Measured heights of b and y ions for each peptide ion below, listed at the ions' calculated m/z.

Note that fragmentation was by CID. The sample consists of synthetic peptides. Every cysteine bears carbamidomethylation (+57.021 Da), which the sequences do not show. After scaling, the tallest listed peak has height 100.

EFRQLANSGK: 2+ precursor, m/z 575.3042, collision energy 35
510.783=100[y9^2] 745.399=16[b6] 1003.496=15[b9]
859.442=13[b7] 476.246=11[y5] 291.166=10[y3]
674.362=10[b5] 405.209=9[y4] 946.474=9[b8]
502.251=6[b9^2] 717.389=6[y7] 204.134=5[y2]
433.219=4[b3] 589.330=4[y6] 561.278=3[b4]
437.249=2[y8^2] 873.490=1[y8]

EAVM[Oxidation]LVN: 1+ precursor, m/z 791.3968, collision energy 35
659.343=100[b6] 560.275=20[b5] 492.249=5[y4]
447.191=4[b4] 591.317=4[y5]

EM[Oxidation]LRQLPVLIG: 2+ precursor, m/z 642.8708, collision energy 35
605.355=100[b10^2] 548.813=70[b9^2] 498.329=8[y5]
787.413=8[b6] 1096.618=7[b9] 492.271=5[b8^2]
983.534=4[b8] 578.350=2[y10^2] 611.413=2[y6]
895.572=2[y8] 302.207=1[y3]

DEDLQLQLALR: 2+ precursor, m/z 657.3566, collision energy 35
713.467=100[y6] 841.525=84[y7] 600.383=76[y5]
714.330=66[b6] 472.324=62[y4] 842.389=54[b7]
1026.510=52[b9] 360.104=50[b3] 601.246=50[b5]
955.473=45[b8] 359.240=44[y3] 473.188=44[b4]
288.203=38[y2] 1139.594=36[b10] 1069.636=22[y9]
954.609=19[y8] 245.077=10[b2] 535.322=10[y9^2]
599.843=6[y10^2] 477.808=3[y8^2] 300.695=2[y5^2]
421.266=2[y7^2]

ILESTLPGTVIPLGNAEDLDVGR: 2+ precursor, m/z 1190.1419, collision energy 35
1255.628=100[y12] 1722.902=79[y17] 1368.712=31[y13]
861.955=18[y17^2] 1124.656=12[b11] 657.382=11[b6]
1467.780=9[y14] 1045.491=7[y10] 918.497=6[y18^2]
1705.937=6[b17] 1011.572=5[b10] 1012.537=5[y20^2]
544.298=3[b5] 674.347=3[y6] 874.427=3[y8]
1158.575=3[y11] 1625.849=3[y16] 446.236=2[y4]
559.320=2[y5] 912.504=2[b9] 988.469=2[y9]
1077.058=2[y21^2] 1568.828=2[y15] 1835.986=2[y18]
1934.048=2[b19] 803.389=1[y7] 969.021=1[y19^2]
1334.793=1[b13] 1820.964=1[b18]

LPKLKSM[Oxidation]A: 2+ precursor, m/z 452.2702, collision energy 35
395.728=100[y7^2] 347.202=47[y6^2] 693.396=19[y6]
565.301=16[y5] 339.239=8[b3] 407.746=8[b7^2]
211.144=6[b2] 790.449=6[y7] 226.612=4[y4^2]
324.122=4[y3] 580.418=3[b5] 237.090=1[y2]

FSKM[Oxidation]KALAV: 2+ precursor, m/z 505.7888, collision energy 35
447.249=100[b8^2] 388.739=31[y7^2] 411.731=30[b7^2]
432.255=19[y8^2] 822.454=16[b7] 648.375=12[y6]
189.123=9[y2] 709.370=7[b6] 776.470=7[y7]
235.108=6[b2] 638.333=4[b5] 363.203=3[b3]
373.245=3[y4] 893.491=3[b8] 355.189=2[b6^2]
302.207=1[y3] 510.238=1[b4] 863.502=1[y8]

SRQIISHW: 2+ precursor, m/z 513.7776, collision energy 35
411.733=100[b7^2] 598.367=93[b5] 685.399=84[b6]
822.458=62[b7] 429.188=37[y3] 342.156=27[y2]
485.283=27[b4] 205.097=15[y1] 542.272=10[y4]
343.203=7[b6^2] 655.356=7[y5] 244.140=4[b2]
783.415=4[y6] 243.145=3[b4^2] 372.199=3[b3]
470.262=3[y7^2]

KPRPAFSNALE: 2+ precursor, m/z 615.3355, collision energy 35
541.809=100[b10^2] 485.267=24[b9^2] 533.257=15[y5]
969.526=9[b9] 697.414=5[b6] 550.346=4[b5]
848.415=4[y8] 261.145=3[y2] 551.288=3[y10^2]
898.489=3[b8] 1101.569=3[y10] 382.256=2[b3]
449.748=2[b8^2] 1004.516=2[y9] 1082.611=2[b10]
680.325=1[y6] 784.446=1[b7]

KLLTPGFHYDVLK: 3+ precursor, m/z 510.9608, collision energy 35
701.890=100[y12^2] 538.282=84[y9^2] 636.343=49[b11^2]
692.885=44[b12^2] 645.348=43[y11^2] 588.806=41[y10^2]
637.356=35[y5] 586.809=25[b10^2] 387.711=18[y6^2]
359.265=15[y3] 1075.557=11[y9] 447.763=9[b8^2]
757.461=7[b7] 774.414=7[y6] 474.292=6[y4]
242.186=4[b2] 461.245=4[y7^2] 610.392=4[b6]
456.318=3[b4] 489.756=3[y8^2] 147.113=2[y1]
260.197=2[y2] 355.270=2[b3] 529.295=2[b9^2]
379.234=1[b7^2] 978.504=1[y8]

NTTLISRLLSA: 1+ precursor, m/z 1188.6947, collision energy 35
1099.647=100[b10] 786.447=79[b7] 899.531=43[b8]
872.556=33[y8] 973.604=28[y9] 1012.615=24[b9]
646.388=17[y6] 1074.652=17[y10] 559.356=15[y5]
543.314=12[b5] 759.472=11[y7] 630.346=2[b6]

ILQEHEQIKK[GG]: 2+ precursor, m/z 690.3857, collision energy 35
991.521=100[b8] 633.844=99[y9^2] 389.251=75[y2]
261.156=63[y1] 896.495=54[y6] 1119.616=54[b9]
878.437=40[b7] 759.436=38[y5] 577.302=34[y8^2]
750.378=33[b6] 1025.537=32[y7] 502.335=28[y3]
621.336=27[b5] 630.393=22[y4] 448.751=10[y6^2]
1153.596=10[y8] 484.277=9[b4] 355.234=8[b3]
560.311=5[b9^2] 227.175=4[b2] 513.272=3[y7^2]
439.722=1[b7^2]